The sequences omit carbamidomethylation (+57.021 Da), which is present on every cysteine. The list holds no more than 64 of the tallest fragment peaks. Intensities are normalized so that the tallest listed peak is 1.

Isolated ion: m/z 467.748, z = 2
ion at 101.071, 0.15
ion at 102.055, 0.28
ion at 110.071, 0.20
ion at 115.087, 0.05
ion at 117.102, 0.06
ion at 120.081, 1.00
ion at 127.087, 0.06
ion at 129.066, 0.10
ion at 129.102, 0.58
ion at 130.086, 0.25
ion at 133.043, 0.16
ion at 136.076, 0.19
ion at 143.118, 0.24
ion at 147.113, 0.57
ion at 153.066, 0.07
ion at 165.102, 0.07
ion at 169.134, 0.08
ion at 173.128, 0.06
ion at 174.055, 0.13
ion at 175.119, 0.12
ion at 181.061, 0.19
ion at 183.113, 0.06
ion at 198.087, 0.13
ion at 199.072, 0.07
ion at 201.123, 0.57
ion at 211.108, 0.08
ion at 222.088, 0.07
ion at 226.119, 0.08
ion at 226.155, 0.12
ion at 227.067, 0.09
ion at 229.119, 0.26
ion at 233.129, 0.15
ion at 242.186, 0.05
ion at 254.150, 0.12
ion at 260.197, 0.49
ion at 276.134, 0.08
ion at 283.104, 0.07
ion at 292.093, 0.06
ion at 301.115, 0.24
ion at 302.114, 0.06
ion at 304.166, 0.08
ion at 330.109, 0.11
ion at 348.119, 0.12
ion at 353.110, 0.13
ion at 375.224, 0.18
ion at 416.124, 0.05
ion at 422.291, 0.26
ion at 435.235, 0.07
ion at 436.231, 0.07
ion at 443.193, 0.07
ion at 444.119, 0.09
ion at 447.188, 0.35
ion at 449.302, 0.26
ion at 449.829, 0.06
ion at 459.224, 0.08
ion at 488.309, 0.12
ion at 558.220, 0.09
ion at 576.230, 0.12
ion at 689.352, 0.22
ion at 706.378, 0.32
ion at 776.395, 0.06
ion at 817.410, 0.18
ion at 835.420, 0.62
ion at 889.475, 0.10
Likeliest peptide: VEW[+31.9898]LDLK
Probability correct: 0.90
Also possible: none in contention
Chemical formula: C43H67N9O14
Matched intensity: 47%
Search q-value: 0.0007
Source protein: Butyrophilin-like protein 10 (Btnl10, Q9JK39)
Position in protein: 179-185
Species: Mus musculus
Observed mass: 933.481 Da
Stretches of unproven order: none
Interpreted peaks: imm(E) at 102.06, y1-H2O at 129.10, y1-NH3 at 130.09, y1 at 147.11, a2 at 201.12, b2-H2O at 211.11, b2 at 229.12, y2-H2O at 242.19, y2 at 260.20, y3 at 375.22, b3 at 447.19, y4 at 488.31, internal-EW[+31.9898]LD at 576.23, y5-NH3 at 689.35, y5 at 706.38, y6-H2O at 817.41, y6 at 835.42

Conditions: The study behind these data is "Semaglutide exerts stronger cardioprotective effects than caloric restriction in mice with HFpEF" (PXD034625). The origin of the sample is Mus musculus. Proteins were digested with trypsin. The spectra were recorded with HCD fragmentation.